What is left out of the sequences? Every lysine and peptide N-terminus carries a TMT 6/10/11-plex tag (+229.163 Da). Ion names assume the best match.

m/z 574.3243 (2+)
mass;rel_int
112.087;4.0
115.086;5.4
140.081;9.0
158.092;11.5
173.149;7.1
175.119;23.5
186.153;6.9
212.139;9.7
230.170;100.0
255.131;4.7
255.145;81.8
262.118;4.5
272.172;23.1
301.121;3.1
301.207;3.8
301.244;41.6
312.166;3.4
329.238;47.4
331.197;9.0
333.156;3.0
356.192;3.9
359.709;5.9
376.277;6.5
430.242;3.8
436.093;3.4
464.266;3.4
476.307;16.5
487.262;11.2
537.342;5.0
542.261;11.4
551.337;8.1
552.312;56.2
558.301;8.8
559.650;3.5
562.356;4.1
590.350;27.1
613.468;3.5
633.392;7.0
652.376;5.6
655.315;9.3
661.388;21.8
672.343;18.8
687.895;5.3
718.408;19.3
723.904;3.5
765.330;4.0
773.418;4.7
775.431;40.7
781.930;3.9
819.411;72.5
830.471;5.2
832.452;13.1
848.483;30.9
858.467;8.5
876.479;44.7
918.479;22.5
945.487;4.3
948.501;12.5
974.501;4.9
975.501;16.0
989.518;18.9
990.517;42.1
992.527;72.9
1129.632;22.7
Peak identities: 112.087 is imm. R-17; 158.092 is y1-17; 175.119 is y1; 230.170 is whole tag; 255.145 is y2-17; 262.118 is internal FN; 272.172 is y2; 301.244 is a1; 329.238 is b1; 333.156 is internal FNA; 356.192 is y3-17; 430.242 is y4; 476.307 is b2; 487.262 is y5; 558.301 is y6; 562.356 is a3; 590.350 is b3; 633.392 is a4; 655.315 is y7-17; 661.388 is b4; 672.343 is y7; 718.408 is b5; 775.431 is b6; 819.411 is y8; 848.483 is a7; 858.467 is b7-18; 876.479 is b7
Best hit: VFNAGGTPR
Match confidence: almost certain
PTMs: only the fixed ones | Explained intensity: 62% | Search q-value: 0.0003 | From protein: Multifunctional protein CAD (CAD, A0A8C0MFG4) | Residues: 169-177 | Species: Canis lupus | Precursor neutral mass: 1146.634 Da | Residues the ladder does not order: none

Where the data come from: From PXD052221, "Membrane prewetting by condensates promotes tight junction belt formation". Biological source: Canis lupus familiaris. The protease here was trypsin. Acquired on Orbitrap Fusion Lumos.